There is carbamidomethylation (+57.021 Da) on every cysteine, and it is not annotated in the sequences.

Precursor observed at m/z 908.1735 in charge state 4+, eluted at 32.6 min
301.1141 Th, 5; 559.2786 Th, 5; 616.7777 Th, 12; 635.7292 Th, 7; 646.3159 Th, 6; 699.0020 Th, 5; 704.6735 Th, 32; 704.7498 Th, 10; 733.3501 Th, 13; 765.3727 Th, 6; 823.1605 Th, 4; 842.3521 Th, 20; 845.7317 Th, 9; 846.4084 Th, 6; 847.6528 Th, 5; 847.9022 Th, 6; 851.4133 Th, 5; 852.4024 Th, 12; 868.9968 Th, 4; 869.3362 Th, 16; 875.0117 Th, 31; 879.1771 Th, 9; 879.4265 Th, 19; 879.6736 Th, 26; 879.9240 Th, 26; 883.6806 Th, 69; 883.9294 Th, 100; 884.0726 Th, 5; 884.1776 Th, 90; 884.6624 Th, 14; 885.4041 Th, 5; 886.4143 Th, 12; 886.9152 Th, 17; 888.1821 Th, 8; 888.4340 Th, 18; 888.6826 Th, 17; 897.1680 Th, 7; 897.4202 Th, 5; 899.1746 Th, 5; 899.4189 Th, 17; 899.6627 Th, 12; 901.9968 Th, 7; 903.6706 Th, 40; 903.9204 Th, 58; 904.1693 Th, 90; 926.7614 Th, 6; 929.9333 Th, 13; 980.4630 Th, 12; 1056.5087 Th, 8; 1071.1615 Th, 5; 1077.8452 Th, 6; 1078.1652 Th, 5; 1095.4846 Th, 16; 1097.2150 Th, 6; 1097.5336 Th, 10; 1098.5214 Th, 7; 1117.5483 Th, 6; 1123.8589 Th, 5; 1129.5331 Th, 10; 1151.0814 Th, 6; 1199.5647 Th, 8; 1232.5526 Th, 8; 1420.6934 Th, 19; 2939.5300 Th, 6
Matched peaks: y7+ at 765.3727; y8+ at 852.4024; y9+ at 980.4630; y10+ at 1095.4846; y11+ at 1232.5526; y11++ at 616.7777; y16++ at 886.4143; y19++ at 1056.5087; y19+++ at 704.6735; y32+++ at 1129.5331; b3+ at 301.1141; b18++ at 929.9333; b23++ at 1199.5647; b24+++ at 845.7317; b25+++ at 884.0726; b26+++ at 926.7614; y6-H2O+ at 646.3159; b15-H3PO4+ at 1420.6934; precursor-H3PO4++++ at 883.6806; precursor-H2O++++ at 903.6706; precursor-NH3++++ at 903.9204; precursor-H3PO4++++ M+1 at 883.9294; precursor-H3PO4++++ M+2 at 884.1776; y16++ M+1 at 886.9152; precursor-NH3++++ M+1 at 904.1693
First choice: NEGVIRPNGGTAGNT[Phospho]PSRPINSQHDQSTNQTSSK
ID confidence: 50%
Also possible: NEGVIRPNGGT[Phospho]AGNTPSRPINSQHDQSTNQTSSK - 35%
The peaks do not settle the modification site.

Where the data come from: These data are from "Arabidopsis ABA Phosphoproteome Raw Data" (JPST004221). The sample material stems from Arabidopsis thaliana. Conditions of this sample: strain: Col-0; genotype: wild type; material: shoot; treatment: abscisic acid (ABA); dose: 50 µM; time: 90 min; extract: phosphopeptide enrichment (HAMMOC). Digestion was done with trypsin. Note that the data were acquired on Q Exactive with HCD fragmentation.